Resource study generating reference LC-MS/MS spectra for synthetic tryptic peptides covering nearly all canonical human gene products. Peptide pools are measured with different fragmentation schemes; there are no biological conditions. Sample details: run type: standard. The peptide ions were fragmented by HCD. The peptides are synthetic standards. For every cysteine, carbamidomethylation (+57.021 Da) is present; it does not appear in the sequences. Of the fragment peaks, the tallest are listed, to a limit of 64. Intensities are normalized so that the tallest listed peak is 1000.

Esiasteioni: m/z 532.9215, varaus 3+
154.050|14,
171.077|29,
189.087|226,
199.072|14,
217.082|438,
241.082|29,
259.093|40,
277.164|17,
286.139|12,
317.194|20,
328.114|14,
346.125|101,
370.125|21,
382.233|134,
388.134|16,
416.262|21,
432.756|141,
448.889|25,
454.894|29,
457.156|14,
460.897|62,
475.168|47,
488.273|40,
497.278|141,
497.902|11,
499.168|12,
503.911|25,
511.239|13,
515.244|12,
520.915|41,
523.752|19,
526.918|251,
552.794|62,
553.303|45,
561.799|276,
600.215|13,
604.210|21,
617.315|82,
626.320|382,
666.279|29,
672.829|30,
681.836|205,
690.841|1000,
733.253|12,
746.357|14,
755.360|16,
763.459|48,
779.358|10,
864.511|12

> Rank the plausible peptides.
  SEEEEETPLHVAAR: 99%

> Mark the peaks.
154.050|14 none,
171.077|29 none,
189.087|226 a2,
199.072|14 b2-H2O,
217.082|438 b2,
241.082|29 int(EE-H2O),
259.093|40 int(EE),
277.164|17 y5^2+,
286.139|12 none,
317.194|20 y3,
328.114|14 b3-H2O,
346.125|101 b3,
370.125|21 int(EEE-H2O),
382.233|134 y7^2+,
388.134|16 int(EEE),
416.262|21 y4,
432.756|141 y8^2+,
448.889|25 none,
454.894|29 none,
457.156|14 b4-H2O,
460.897|62 y12^3+,
475.168|47 b4,
488.273|40 y9-H2O^2+,
497.278|141 y9^2+,
497.902|11 none,
499.168|12 none,
503.911|25 y13^3+,
511.239|13 none,
515.244|12 none,
520.915|41 none,
523.752|19 none,
526.918|251 p-H2O^3+,
552.794|62 y10-H2O^2+,
553.303|45 none,
561.799|276 y10^2+,
600.215|13 none,
604.210|21 b5,
617.315|82 y11-H2O^2+,
626.320|382 y11^2+,
666.279|29 none,
672.829|30 none,
681.836|205 y12-H2O^2+,
690.841|1000 y12^2+,
733.253|12 b6,
746.357|14 y13-H2O^2+,
755.360|16 y13^2+,
763.459|48 y7,
779.358|10 none,
864.511|12 y8